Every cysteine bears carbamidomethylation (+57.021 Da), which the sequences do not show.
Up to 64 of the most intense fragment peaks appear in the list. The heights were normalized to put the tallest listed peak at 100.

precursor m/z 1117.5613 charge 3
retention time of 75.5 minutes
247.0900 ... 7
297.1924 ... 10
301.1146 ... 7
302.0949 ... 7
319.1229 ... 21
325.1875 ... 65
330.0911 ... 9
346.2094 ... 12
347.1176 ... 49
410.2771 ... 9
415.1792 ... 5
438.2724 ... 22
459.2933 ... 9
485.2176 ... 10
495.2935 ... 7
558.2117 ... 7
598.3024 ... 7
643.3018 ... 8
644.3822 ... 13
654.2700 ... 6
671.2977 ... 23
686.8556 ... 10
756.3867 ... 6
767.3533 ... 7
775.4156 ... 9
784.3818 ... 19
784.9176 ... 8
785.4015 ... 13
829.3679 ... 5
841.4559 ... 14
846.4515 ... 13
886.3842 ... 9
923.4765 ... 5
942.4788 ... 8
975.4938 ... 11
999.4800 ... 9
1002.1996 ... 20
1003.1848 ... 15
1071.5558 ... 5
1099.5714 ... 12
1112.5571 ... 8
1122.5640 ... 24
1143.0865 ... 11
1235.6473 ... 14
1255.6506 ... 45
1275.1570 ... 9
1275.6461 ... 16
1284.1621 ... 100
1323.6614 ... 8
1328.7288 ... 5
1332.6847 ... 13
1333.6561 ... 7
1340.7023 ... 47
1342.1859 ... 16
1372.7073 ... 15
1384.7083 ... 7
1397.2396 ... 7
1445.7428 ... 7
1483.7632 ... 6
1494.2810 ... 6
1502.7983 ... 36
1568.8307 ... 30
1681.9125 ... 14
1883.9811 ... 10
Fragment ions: 346.2094 y3 +QAK; 459.2933 y4 +I; 775.4156 y7 +MGQ; 846.4515 y8 +A; 975.4938 y9 +E; 1122.5640 y10 +F; 1235.6473 y11 +L; 1372.7073 y12 +H; 686.8556 y12 2+; 1568.8307 y14 +PV; 784.9176 y14 2+; 1681.9125 y15 +L; 841.4559 y15 2+; 1883.9811 y17 +SD; 1099.5714 y21 2+; 1143.0865 y22 2+ +S; 1255.6506 y24 2+ +PQ; 1284.1621 y25 2+ +G; 1340.7023 y26 2+ +I; 1397.2396 y27 2+ +I; 1502.7983 y29 2+ +PN; 1002.1996 y29 3+; 347.1176 b2 +WC; 558.2117 b4 +PN; 671.2977 b5 +I; 784.3818 b6 +I; 1275.1570 y25-H2O 2+; 1275.6461 y25-NH3 2+; 1445.7428 y28-NH3 2+; 654.2700 b5-NH3; 767.3533 b6-NH3; 319.1229 a2; 643.3018 a5; 756.3867 a6; 325.1875 internal-PNI; 438.2724 internal-PNII; 485.2176 internal-CPNI; 495.2935 internal-PNIIG
Ranked matches:
1. WCPNIIGPQSGGTVSDLPVHLFEAMGQIQAK: high
PTMs: only the fixed ones
Chemical formula: C149H232N40O44S2
Monoisotopic mass: 3349.6588 Da
Protein's organism: Photorhabdus laumondii
Precursor neutral mass: 3349.662 Da

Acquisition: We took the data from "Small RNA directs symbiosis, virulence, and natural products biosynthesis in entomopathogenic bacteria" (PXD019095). The sample derives from Photorhabdus laumondii. Enzymatic digestion was performed using trypsin. The instrument in this experiment was Q Exactive.